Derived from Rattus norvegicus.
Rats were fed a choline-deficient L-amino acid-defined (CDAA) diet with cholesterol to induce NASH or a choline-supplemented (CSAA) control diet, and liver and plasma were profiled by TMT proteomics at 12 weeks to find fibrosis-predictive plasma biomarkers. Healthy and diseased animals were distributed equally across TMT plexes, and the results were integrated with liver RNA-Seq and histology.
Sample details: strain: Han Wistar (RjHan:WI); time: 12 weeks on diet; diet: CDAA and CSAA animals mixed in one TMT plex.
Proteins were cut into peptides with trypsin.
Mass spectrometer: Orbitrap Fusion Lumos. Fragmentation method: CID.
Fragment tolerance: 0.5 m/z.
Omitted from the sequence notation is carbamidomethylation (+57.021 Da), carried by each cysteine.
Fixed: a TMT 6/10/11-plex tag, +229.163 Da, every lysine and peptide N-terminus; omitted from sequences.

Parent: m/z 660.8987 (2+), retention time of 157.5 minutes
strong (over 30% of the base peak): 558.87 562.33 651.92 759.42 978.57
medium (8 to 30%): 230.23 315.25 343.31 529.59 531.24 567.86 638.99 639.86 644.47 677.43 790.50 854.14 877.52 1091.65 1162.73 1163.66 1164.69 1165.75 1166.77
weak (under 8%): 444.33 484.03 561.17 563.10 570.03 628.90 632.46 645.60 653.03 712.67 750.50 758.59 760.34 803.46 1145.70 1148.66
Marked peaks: {"562.33": "y2+ +KW", "677.43": "y3+ +D", "790.50": "y4+ +I", "877.52": "y5+ +S", "978.57": "y6+ +T", "343.31": "b1+ +L", "444.33": "b2+ +T", "531.24": "b3+ +S", "644.47": "b4+ +I", "759.42": "b5+ +D", "558.87": "b6++ +K", "315.25": "a1+", "651.92": "precursor-H2O++", "760.34": "b5+ isotope"}
Best hit: LTSIDKW - 99%
Modifications: only the fixed ones | Formula: C56[13C]8H103N11[15N]2O16 | Intensity explained: 60% | Bond coverage: 6 of 6 | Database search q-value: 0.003 | Cleavage: one end was not made by the enzyme | Order not fixed by the main ion series: none